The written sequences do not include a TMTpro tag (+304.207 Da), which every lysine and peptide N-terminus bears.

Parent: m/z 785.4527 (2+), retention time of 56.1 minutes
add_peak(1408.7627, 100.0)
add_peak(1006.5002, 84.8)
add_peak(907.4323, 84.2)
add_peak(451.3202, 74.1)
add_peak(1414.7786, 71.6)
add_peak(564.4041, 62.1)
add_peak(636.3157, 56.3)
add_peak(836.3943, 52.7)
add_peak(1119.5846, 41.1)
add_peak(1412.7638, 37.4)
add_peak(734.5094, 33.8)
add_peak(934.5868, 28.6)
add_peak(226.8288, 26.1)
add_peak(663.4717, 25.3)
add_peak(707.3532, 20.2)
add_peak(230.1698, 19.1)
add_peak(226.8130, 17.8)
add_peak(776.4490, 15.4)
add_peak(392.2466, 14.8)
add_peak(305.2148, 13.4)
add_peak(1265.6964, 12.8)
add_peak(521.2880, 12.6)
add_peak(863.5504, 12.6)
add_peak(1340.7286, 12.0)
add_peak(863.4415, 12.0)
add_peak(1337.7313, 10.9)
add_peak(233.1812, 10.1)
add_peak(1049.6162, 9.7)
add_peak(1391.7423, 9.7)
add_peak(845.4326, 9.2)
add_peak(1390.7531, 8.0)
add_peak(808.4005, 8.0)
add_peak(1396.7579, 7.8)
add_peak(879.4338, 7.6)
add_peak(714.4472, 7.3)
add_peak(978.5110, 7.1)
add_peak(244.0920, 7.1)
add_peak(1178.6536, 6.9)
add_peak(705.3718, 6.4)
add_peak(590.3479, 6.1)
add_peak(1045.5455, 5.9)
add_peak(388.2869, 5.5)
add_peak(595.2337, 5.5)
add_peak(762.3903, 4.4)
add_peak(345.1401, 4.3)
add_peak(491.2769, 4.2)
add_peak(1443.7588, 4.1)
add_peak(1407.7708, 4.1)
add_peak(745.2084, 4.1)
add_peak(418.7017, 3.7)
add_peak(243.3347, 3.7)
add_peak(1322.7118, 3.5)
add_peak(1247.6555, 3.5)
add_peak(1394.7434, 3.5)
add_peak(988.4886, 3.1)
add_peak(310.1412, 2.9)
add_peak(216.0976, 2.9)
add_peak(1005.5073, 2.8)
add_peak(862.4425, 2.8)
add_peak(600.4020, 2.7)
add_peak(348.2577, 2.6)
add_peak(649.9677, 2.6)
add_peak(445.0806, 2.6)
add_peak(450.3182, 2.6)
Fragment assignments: 1006.5002 b(7); 907.4323 b(6); 451.3202 y(1); 564.4041 y(2); 636.3157 b(3); 836.3943 b(5); 1119.5846 b(8); 734.5094 y(4); 934.5868 y(6); 663.4717 y(3); 707.3532 b(4); 776.4490 precursor-H2O^2+; 392.2466 b(1); 305.2148 cleaved tag; 521.2880 b(2); 863.5504 y(5); 1049.6162 y(7); 808.4005 a(5); 879.4338 a(6); 978.5110 a(7); 1178.6536 y(8); 988.4886 b(7)-H2O
Candidates, best first: {"SEDAEAVLK": 0.99}
Modifications: only the fixed ones | Molecular formula: C56[13C]14H118N12[15N]4O23 | Error: +0.1 ppm | Explained intensity: 59% | Bonds covered: 8 of 8 | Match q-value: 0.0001 | Stretches of unproven order: none

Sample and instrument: Cleavage enzyme: trypsin. The mass spectrometer was Orbitrap Fusion Lumos.